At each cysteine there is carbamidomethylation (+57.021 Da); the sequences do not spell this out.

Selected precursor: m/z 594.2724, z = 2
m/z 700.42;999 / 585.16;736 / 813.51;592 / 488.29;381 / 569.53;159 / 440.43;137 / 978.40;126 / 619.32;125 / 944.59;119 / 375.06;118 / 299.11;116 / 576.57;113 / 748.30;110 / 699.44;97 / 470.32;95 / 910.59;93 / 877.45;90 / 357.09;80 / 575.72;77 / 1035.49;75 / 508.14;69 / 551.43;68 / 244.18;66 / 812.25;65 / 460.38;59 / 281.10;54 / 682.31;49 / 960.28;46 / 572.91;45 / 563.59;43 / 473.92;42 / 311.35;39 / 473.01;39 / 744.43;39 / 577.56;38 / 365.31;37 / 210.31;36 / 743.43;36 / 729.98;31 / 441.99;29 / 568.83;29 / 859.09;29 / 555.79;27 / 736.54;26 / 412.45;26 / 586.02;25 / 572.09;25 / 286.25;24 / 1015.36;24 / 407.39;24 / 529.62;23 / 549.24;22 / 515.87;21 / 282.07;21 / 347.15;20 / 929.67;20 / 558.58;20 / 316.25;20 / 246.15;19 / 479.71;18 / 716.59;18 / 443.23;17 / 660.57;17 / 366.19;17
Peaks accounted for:
210.31	y2
244.18	b3
311.35	y3
347.15	a4
375.06	b4
407.39	y7^2
440.43	y4
470.32	b5-H2O
488.29	b5
551.43	y5-H2O
569.53	y5
585.16	prec-H2O^2
619.32	b6
682.31	y6-H2O
700.42	y6
748.30	b7
813.51	y7
877.45	b8
944.59	y8
978.40	b9
1035.49	b10
Matches:
#1 GDAMIMEETGK[Label:13C(6)], 0.99
Mods: a heavy SILAC label on K11
Molecular formula: C41[13C]6H80N12O19S2
Calculated mass: 1186.5305 Da
Cleavages seen: 8 of 10
Taxon: Mus musculus
Observed mass: 1186.530 Da

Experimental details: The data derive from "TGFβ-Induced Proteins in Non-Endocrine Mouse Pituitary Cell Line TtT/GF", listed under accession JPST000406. The biological material was derived from Mus musculus. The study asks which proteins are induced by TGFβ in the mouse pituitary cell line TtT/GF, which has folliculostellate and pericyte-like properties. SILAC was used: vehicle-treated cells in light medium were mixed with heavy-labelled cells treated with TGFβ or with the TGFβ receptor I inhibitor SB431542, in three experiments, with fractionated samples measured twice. The sample: strain: TtT/GF; material: cultured cells; silac mix: vehicle (light) and SB431542 TGFβ receptor I inhibitor (heavy); fraction: fraction 3. Protease used: trypsin. Measured on LTQ Orbitrap. The fragment scans are low resolution (about ±0.5 m/z).